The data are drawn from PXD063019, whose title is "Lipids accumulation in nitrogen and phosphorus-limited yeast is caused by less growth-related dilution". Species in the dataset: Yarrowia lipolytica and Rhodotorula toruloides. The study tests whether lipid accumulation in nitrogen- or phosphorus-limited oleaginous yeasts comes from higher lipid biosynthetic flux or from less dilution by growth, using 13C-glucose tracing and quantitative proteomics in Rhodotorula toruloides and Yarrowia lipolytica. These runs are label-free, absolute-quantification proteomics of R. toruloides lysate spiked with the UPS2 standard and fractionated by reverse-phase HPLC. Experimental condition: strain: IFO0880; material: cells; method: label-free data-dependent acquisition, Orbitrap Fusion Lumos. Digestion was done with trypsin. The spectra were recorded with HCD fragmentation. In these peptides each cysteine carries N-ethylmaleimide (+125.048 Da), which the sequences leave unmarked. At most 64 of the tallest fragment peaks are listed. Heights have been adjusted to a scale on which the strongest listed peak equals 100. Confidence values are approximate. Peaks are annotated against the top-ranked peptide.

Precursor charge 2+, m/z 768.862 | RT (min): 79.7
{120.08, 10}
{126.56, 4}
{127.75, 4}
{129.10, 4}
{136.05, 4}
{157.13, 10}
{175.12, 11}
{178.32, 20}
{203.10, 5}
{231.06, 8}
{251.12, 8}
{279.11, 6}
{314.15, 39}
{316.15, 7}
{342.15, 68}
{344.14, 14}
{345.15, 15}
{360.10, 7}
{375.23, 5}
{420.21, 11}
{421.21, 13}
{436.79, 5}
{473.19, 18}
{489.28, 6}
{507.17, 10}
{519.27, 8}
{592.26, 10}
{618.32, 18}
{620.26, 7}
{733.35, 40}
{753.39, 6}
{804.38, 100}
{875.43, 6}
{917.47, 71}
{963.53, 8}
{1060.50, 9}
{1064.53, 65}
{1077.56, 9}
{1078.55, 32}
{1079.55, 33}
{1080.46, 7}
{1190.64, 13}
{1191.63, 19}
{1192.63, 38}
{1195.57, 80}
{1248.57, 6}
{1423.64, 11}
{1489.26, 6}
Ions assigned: 175.12 = y1, 375.23 = y3, 489.28 = y4, 618.32 = y5, 917.47 = y8, 1064.53 = y9, 1195.57 = y10, 1423.64 = y11, 342.15 = b2, 473.19 = b3, 620.26 = b4, 733.35 = b5, 804.38 = b6, 314.15 = a2, 592.26 = a4, 251.12 = internal MF-CO, 279.11 = internal MF, 360.10 = internal CM, 507.17 = internal CMF, 120.08 = imm. F
Best hit: LCMFLADENSIR
Probability: 99%
Modified residues: only the fixed ones | Formula: C66H105N17O21S2 | Calculated monoisotopic mass: 1535.7112 Da | Explained intensity: 65% | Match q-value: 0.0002 | Observed mass: 1535.709 Da | Stretches of unproven order: S10-I11